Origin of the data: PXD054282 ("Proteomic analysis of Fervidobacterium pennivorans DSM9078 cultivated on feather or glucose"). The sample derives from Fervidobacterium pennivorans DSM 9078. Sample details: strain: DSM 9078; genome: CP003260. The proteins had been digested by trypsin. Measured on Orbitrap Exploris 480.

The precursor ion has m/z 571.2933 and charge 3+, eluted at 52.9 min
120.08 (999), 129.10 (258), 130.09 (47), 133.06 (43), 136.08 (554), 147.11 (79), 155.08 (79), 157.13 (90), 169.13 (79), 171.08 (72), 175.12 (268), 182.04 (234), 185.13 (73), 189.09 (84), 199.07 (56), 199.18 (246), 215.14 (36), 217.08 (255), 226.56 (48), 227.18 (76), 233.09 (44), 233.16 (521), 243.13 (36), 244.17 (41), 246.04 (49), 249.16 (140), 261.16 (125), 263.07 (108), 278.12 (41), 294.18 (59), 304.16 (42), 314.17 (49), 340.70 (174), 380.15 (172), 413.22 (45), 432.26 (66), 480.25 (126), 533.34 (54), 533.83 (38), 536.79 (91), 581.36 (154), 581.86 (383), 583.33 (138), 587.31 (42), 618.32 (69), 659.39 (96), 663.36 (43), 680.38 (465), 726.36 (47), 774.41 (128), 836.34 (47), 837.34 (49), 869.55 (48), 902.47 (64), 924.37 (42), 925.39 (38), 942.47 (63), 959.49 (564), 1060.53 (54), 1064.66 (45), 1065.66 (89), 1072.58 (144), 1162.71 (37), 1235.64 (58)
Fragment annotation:
175.12: y1
304.16: y2
432.26: y3
659.39: y5
774.41: y6
902.47: y7
959.49: y8
480.25: y8(2+)
1072.58: y9
536.79: y9(2+)
1235.64: y10
618.32: y10(2+)
726.36: y12(2+)
261.16: b2
942.47: y8-NH3
233.16: a2
189.09: internal-SE-CO
199.07: internal-SE-H2O
217.08: internal-SE
380.15: internal-SEY
120.08: imm F
136.08: imm Y
Top hit: FLSEYIGQDNIKER
Match confidence: 99%
Lower-ranked matches: none
Modifications: none; Precursor error: +0.2 ppm; Explained intensity: 53%; Backbone bonds with an ion: 10 of 13; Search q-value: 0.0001; Species: Fervidobacterium pennivorans; Observed mass: 1710.858 Da; Order taken from the database: F1-L2, S3-E4, N10-I11